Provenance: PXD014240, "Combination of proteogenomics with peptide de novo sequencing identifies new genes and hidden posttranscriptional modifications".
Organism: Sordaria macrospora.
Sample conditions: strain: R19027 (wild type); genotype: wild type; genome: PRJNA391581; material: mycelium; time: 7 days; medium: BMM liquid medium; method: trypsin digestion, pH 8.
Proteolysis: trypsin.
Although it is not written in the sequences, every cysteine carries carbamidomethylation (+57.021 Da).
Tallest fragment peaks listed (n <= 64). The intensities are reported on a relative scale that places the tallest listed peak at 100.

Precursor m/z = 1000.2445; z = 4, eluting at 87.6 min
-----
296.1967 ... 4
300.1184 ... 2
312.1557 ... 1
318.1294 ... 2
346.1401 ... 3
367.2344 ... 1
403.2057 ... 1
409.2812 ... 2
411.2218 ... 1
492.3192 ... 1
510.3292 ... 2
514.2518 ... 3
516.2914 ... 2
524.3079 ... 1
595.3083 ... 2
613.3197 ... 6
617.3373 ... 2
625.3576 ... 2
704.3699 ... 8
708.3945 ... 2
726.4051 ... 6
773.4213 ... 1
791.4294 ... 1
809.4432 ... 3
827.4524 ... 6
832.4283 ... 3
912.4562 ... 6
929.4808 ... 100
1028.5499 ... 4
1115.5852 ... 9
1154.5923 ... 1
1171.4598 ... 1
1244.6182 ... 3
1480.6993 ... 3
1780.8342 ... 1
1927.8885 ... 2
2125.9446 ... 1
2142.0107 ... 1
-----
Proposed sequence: TTDPVVLTPGLVSGVYGKDEYDWNFESVPQSTLNNR
Certainty: 0.90
Other contenders: none close
Mods: none
Molecular formula: C178H269N45O60
Share of listed intensity explained: 90%
Bond coverage: 14 of 35
From protein: Glucose-methanol-choline oxidoreductase N-terminal domain-containing protein (SMACR_03818, A0A8S8ZLY7)
Residues: 63-98
Measured neutral mass: 3996.949 Da
Peak assignments: 296.1967 int PVV, 300.1184 b3-H2O+, 312.1557 int DPV, 318.1294 b3+, 367.2344 int PGLV, 403.2057 y3+, 409.2812 int PVVL, 411.2218 int DPVV, 510.3292 int PVVLT, 514.2518 b5+, 516.2914 y4+, 595.3083 b6-H2O+, 613.3197 b6+, 617.3373 y5+, 704.3699 y6+, 708.3945 b7-H2O+, 726.4051 b7+, 809.4432 b8-H2O+, 827.4524 b8+, 832.4283 y7+, 912.4562 y8-NH3+, 929.4808 y8+, 1028.5499 y9+, 1115.5852 y10+, 1244.6182 y11+